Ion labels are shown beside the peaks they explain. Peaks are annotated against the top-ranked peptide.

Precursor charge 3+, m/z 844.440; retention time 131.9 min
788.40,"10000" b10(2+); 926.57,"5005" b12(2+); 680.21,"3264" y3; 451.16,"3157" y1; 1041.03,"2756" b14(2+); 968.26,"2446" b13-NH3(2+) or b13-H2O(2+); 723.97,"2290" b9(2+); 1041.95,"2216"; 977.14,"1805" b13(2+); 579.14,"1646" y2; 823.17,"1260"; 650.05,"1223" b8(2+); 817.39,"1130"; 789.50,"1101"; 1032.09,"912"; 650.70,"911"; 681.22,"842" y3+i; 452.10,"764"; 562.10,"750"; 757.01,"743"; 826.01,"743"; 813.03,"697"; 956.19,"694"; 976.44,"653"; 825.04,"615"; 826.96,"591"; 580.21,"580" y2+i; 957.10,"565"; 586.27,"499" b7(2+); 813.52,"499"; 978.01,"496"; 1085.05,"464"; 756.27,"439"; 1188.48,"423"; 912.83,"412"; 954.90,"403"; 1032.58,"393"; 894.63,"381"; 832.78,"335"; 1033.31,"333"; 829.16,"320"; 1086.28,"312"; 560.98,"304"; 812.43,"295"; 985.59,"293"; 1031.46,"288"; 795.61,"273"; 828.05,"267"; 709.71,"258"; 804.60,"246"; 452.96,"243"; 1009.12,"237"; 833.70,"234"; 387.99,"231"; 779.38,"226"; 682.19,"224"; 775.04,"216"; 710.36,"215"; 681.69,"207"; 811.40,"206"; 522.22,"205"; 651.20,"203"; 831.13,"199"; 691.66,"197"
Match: [TMTpro]-M[Oxidation]PHNLEEQFEIYTQK[TMTpro]
Match probability: 99%
Molecular formula: C101[13C]14H177N23[15N]4O34S | Calculated mass: 2530.3023 Da | Matched intensity: 59% | Cleavages seen: 7 of 14 | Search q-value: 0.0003 | Order not fixed by the main ion series: M1-E7, I11-Y12

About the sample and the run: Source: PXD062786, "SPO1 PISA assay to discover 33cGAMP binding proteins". The sample derives from Bacillus phage SPO1. Sample details: material: phage-infected cell lysate; extract: soluble protein after heat treatment (PISA); multiplexed conditions: buffer control, 3′3′-cGAMP 200 µM, 3′3′-cGG 200 µM; heat gradient 48–58 °C. The peptides result from digestion with trypsin. Instrument: Orbitrap Eclipse (fragmentation by CID). MS2 resolution: low (0.5 m/z tolerance).